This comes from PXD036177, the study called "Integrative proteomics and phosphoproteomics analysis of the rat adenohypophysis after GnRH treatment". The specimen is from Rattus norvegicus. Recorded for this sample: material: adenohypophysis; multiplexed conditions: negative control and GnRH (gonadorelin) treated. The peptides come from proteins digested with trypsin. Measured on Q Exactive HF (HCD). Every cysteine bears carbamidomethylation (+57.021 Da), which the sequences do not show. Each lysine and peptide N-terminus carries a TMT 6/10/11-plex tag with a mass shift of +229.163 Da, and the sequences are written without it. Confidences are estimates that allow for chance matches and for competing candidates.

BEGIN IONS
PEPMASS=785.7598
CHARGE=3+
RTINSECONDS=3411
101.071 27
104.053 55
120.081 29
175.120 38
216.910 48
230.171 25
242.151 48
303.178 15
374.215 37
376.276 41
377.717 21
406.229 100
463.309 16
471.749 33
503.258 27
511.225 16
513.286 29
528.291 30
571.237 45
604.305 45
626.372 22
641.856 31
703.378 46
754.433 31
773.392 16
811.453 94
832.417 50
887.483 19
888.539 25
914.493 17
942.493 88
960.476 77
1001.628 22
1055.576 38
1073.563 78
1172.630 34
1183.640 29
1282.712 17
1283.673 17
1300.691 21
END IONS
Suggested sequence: APDLQGMLQVLQEVTEAQR, 99%
Modified residues: only the fixed ones; Theoretical neutral mass: 2354.2467 Da; Mass error: +4.6 ppm; Share of listed intensity explained: 67%; Observed mass: 2354.258 Da
Identified fragments: b(6) at 811.453, b(7) at 942.493, y(9) at 1073.563, y(8) at 960.476, M immonium at 104.053, y(7) at 832.417, int LQ at 242.151, y(6) at 703.378, y(5) at 604.305, y(1) at 175.120, b(8) at 1055.576, y(3) at 374.215, y(10) at 1172.630, b(5) at 754.433, b(9) at 1183.640, b(3) at 513.286, Q immonium at 101.071, y(4) at 503.258, intact tag at 230.171, b(4) at 626.372, y(11) at 1300.691, a(7) at 914.493, y(11)-NH3 at 1283.673, b(10) at 1282.712, y(2) at 303.178